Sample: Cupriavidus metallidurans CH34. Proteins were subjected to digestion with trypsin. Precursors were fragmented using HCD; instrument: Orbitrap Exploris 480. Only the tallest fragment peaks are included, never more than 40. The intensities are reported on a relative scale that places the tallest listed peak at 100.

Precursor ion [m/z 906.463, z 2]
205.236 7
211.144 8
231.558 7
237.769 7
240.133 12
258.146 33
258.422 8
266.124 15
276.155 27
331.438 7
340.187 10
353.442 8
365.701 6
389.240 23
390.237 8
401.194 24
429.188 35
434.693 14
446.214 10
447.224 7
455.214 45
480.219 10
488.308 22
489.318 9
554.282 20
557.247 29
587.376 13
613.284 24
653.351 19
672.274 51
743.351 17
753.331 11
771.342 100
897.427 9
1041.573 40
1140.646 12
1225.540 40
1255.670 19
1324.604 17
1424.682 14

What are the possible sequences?
1. SGFHQDVPLEDVVIEK [99%]

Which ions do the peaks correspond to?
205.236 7 ?
211.144 8 PL internal
231.558 7 ?
237.769 7 ?
240.133 12 ?
258.146 33 y2-H2O+
258.422 8 ?
266.124 15 HQ internal
276.155 27 y2+
331.438 7 ?
340.187 10 PLE internal
353.442 8 ?
365.701 6 ?
389.240 23 y3+
390.237 8 ?
401.194 24 a4+
429.188 35 b4+
434.693 14 ?
446.214 10 ?
447.224 7 ?
455.214 45 PLED internal
480.219 10 HQDV internal
488.308 22 y4+
489.318 9 ?
554.282 20 PLEDV internal
557.247 29 b5+
587.376 13 y5+
613.284 24 b11++
653.351 19 PLEDVV internal
672.274 51 b6+
743.351 17 a7+
753.331 11 b7-H2O+
771.342 100 b7+
897.427 9 ?
1041.573 40 y9+
1140.646 12 y10+
1225.540 40 b11+
1255.670 19 y11+
1324.604 17 b12+
1424.682 14 ?

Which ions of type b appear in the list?
b4, b5, b6, b7, b11 and b12.

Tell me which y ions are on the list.
y2, y3, y4, y5, y9, y10 and y11.

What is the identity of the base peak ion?
That peak, m/z 771.342, is b7+: the first 7 residues (SGFHQDV), charge 1+.

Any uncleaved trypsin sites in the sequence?
It has none.